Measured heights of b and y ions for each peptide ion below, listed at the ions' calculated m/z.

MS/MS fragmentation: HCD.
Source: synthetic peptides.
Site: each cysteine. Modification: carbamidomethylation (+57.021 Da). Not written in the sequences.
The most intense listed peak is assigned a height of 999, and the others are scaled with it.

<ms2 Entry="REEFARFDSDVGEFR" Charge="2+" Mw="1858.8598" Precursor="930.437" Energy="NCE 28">
<MZ>175.119 286.151 322.187 415.194 508.251 526.251 607.320 627.281 705.326 722.347 787.865 789.400 809.379 843.381 852.387 924.406 1051.496 1071.474 1138.528 1253.555 1409.644 1445.681 1538.687 1574.723 1685.755</MZ>
<rel>121 80 327 88 36 30 904 72 44 22 58 39 593 142 999 36 481 48 25 359 29 36 94 28 32</rel>
<annotation>"y1" "b2" "y2" "b3" "y4" "b8²⁺" "y5" "b10²⁺" "b12²⁺" "y6" "y13²⁺" "b6" "y7" "b14²⁺" "y14²⁺" "y8" "b8" "y9" "b9" "b10" "b12" "y12" "b13" "y13" "b14"</annotation>
</ms2>

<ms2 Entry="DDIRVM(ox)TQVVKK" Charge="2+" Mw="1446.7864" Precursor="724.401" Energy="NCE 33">
<MZ>147.113 275.208 374.276 424.203 473.345 488.232 537.766 599.315 609.374 666.887 746.350 847.398 975.456 1074.525 1173.593 1301.688</MZ>
<rel>284 454 153 42 34 86 72 23 999 119 58 40 170 305 383 64</rel>
<annotation>"y1" "y2" "y3" "b7²⁺" "y4" "b8²⁺" "b9²⁺" "b5" "y10²⁺" "y11²⁺" "b6" "b7" "b8" "b9" "b10" "b11"</annotation>
</ms2>

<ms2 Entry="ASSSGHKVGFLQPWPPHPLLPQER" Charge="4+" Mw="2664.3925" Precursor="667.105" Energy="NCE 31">
<MZ>159.076 175.119 426.751 457.251 489.602 494.921 495.280 527.221 529.273 536.283 592.333 600.312 642.357 648.838 655.316 685.372 713.734 733.899 741.878 754.384 755.441 790.404 807.438 811.406 836.448 852.494 854.470 865.459 907.460 958.474 1071.558 1086.605 1183.658 1199.617</MZ>
<rel>57 48 115 27 80 12 109 13 139 52 999 121 79 31 31 54 16 253 24 28 17 68 27 30 44 195 43 19 30 41 40 58 70 44</rel>
<annotation>"b2" "y1" "y7²⁺" "y11³⁺" "y12³⁺" "b14³⁺" "y8²⁺" "b6" "y4" "b11²⁺" "y10²⁺" "b12²⁺" "y5" "b13²⁺" "b7" "y11²⁺" "y18³⁺" "y12²⁺" "b14²⁺" "b8" "y6" "b15²⁺" "y21³⁺" "b9" "y22³⁺" "y7" "y14²⁺" "y23³⁺" "b17²⁺" "b10" "b11" "y9" "y10" "b12"</annotation>
</ms2>